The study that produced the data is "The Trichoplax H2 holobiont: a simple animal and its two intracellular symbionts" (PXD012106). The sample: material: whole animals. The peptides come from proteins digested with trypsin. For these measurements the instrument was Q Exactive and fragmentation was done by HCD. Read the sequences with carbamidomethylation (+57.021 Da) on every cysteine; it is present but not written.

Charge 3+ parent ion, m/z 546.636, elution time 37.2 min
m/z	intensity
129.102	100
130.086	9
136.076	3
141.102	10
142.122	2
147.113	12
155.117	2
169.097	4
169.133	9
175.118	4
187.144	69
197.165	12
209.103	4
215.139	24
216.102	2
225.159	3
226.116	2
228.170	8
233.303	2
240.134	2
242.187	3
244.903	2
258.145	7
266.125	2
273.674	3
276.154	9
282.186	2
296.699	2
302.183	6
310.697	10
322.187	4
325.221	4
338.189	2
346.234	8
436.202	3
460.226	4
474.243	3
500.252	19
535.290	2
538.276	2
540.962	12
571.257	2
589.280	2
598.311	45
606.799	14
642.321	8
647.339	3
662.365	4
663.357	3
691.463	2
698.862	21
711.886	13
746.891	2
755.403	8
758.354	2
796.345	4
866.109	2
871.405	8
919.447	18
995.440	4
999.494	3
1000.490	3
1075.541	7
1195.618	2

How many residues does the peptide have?
The peptide has 15 residues.

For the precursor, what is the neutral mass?
By the relation M = (m/z − 1.00728) × 3, M is 1636.886 Da.

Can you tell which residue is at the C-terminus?
Lysine, i.e. K.

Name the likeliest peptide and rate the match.
KIIAHGVGSQNKEEK
Estimated probability: 0.99
Other possibilities: none found

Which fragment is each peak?
y1-H2O (129.102), y1-NH3 (130.086), y1 (147.113), b3-H2O++ (169.133), b2-NH3 (225.159), b2 (242.187), y2-H2O (258.145), int AHG (266.125), b5-NH3++ (273.674), y2 (276.154), b5++ (282.186), b6-NH3++ (302.183), b6++ (310.697), int IAH (322.187), y8++ (460.226), y10++ (538.276), precursor-NH3+++ (540.962), y11++ (606.799), y12++ (642.321), y5 (647.339), y13++ (698.862), y14-NH3++ (746.891), y14++ (755.403), y8 (919.447), y10 (1075.541)

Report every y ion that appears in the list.
y1, y2, y5, y8, y10, y11, y12, y13 and y14.

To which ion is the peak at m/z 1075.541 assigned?
At m/z 1075.541: y10, corresponding to the last 10 residues (GVGSQNKEEK), charge 1+.

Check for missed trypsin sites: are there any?
2, namely after K1 and K12.